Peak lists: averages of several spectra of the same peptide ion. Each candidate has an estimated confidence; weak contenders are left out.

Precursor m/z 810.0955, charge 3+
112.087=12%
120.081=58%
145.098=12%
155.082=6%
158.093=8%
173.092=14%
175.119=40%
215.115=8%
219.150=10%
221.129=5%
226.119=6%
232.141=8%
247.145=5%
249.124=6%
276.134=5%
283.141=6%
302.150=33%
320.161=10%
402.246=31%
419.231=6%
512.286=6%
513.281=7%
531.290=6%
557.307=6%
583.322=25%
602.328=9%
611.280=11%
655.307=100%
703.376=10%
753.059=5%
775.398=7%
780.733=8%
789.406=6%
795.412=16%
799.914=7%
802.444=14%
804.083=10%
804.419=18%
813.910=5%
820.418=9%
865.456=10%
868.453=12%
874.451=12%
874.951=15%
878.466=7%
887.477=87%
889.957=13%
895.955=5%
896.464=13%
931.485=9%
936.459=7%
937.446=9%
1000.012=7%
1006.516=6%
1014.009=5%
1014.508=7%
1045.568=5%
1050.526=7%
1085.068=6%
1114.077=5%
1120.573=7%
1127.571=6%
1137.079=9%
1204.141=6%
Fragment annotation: y1 +R 175.119, y2 +G 232.141, y4 +GI 402.246, y5 +E 531.290, y6 +A 602.328, y7 +T 703.376, y8 +V 802.444, y9 +E 931.485, b2 +AT 173.092, b3 +F 320.161, b4 +V 419.231, y1-NH3 158.093, y2-NH3 215.115, y5-H2O 513.281, b2-H2O 155.082, b3-H2O 302.150, a2 145.098, p-NH3^3+ 804.419, internal PQG 283.141, imm R-NH3 112.087, imm F 120.081
Leading candidate: ATFVVD(co2)PQGIIQAIEVTAEGIGR, confident
Modified residues: carboxylation on D6 | Intensity explained: 38% | Protein match: Alkyl hydroperoxide reductase C (ahpC, P0AE08) | Position in protein: 121-143 | Species: Escherichia coli

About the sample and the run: The sample is from Escherichia coli. Method used for fragmentation: HCD.